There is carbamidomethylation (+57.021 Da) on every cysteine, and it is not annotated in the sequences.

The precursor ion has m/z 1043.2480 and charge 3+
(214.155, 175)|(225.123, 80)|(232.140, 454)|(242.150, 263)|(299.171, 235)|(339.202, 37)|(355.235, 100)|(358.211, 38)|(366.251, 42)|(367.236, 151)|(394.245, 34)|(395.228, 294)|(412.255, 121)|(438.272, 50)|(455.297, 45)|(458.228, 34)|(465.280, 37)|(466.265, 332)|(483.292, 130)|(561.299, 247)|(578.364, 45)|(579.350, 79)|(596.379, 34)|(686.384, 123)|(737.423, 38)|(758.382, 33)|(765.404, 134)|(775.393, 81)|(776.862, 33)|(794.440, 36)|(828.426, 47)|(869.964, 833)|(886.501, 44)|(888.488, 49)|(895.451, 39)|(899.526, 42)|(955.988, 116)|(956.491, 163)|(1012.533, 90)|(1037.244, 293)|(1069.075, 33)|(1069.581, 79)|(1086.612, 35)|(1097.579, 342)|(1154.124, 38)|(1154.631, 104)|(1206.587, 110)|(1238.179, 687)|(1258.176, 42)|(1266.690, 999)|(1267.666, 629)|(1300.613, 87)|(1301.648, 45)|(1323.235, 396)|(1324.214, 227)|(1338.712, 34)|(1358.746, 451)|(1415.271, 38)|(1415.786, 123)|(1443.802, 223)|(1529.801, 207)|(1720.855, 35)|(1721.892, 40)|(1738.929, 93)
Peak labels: 232.140: y2 +GR; 561.299: y5 +LTD; 775.393: y7 +VN(+0.98); 1338.712: y12; 1738.929: y15 +PFR; 869.964: y15++; 955.988: y17++ +GD; 1012.533: y18++ +L; 1069.075: y19++ +L; 1097.579: y20++ +G; 1154.124: y21++ +L; 1238.179: y23++ +PA; 1266.690: y24++ +G; 1323.235: y25++ +L; 1358.746: y26++ +A; 1415.271: y27++ +L; 1443.802: y28++ +G; 242.150: b2 +QL; 299.171: b3 +G; 412.255: b4 +L; 483.292: b5 +A; 596.379: b6 +L; 1721.892: y15-NH3; 1258.176: y24-NH3++; 225.123: b2-NH3; 394.245: b4-H2O; 395.228: b4-NH3; 465.280: b5-H2O; 466.265: b5-NH3; 578.364: b6-H2O; 579.350: b6-NH3; 214.155: a2; 455.297: a5; 1037.244: parent-H2O+++; 339.202: LPQ internal; 355.235: LGLA internal; 956.491: y17++ 13C; 1069.581: y19++ 13C
Best match: QLGLALGPALGLLGDPFRPLPQQVN(+0.98)LTDGR
ID confidence: 0.98
Also possible: nothing close
Theoretical neutral mass: 3126.7190 Da
Precursor error: +1.0 ppm
Share of listed intensity explained: 76%
Backbone bonds with an ion: 16 of 29
Measured neutral mass: 3126.722 Da
Order not fixed by the main ion series: Q1-L2, P8-A9, G14-D15, P16-R18, P19-Q23, V24-N25, L26-D28, G29-R30

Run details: Sample organism: Homo sapiens. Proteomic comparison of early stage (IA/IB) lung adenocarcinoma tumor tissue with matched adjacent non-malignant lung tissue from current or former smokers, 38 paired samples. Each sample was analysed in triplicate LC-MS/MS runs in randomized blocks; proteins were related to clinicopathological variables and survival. Recorded for this sample: material: lung tissue; clinical group: adjacent non-malignant lung tissue; method: nanoLC-MS/MS, Q Exactive Plus, data-dependent, label-free. The digest was prepared with trypsin. Fragmentation = HCD.